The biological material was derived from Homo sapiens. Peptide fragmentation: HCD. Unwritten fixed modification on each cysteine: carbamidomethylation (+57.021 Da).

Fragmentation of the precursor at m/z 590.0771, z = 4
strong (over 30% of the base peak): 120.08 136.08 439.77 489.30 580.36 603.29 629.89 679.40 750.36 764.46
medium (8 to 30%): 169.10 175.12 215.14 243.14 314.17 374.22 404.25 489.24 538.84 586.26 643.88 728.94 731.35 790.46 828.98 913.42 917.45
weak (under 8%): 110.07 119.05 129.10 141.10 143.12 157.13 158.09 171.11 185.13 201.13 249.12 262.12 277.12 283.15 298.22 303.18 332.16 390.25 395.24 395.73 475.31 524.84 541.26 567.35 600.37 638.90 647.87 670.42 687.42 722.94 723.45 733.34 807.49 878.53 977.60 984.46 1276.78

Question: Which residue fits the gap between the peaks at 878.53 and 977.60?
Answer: Subtraction gives 99.07, which matches the residue mass of valine (V) (99.07).

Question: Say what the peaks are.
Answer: y(1) 175.12; y(2) 303.18; y(3) 374.22; y(4) 489.24; y(5) 603.29; y(6) 750.36; y(7) 913.42; y(8) 984.46; y(9)(2+) 541.26; b(6) 670.42; b(7) 807.49; b(7)(2+) 404.25; b(8) 878.53; b(8)(2+) 439.77; b(9) 977.60; b(9)(2+) 489.30; b(10)(2+) 538.84; b(12) 1276.78; b(12)(2+) 638.90; b(13)(2+) 687.42; b(14)(2+) 722.94; y(1)-NH3 158.09; y(5)-NH3 586.26; y(6)-NH3 733.34; b(7)-NH3 790.46; b(7)-H2O(2+) 395.24; b(11)-H2O(2+) 580.36; b(12)-H2O(2+) 629.89; a(1) 129.10; internal-PA-CO 141.10; internal-AV-CO 143.12; internal-PA 169.10; internal-AV 171.11; internal-VT 201.13; internal-FN 262.12; internal-PAY 332.16; imm(H) 110.07; imm(F) 120.08; imm(Y) 136.08; b(14)(2+) M+1 723.45

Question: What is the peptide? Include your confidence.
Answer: [Carbamyl]-LGKKVTHAVVTVPAYFNDAQR (prob. 0.98)

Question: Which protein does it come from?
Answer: Endoplasmic reticulum chaperone BiP (HSPA5, P11021), residues 161 to 181.

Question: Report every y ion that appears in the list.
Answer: y1, y2, y3, y4, y5, y6, y7, y8 and y9.

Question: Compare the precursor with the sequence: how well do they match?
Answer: The error is +6.0 ppm, given a calculated m/z of 590.0736.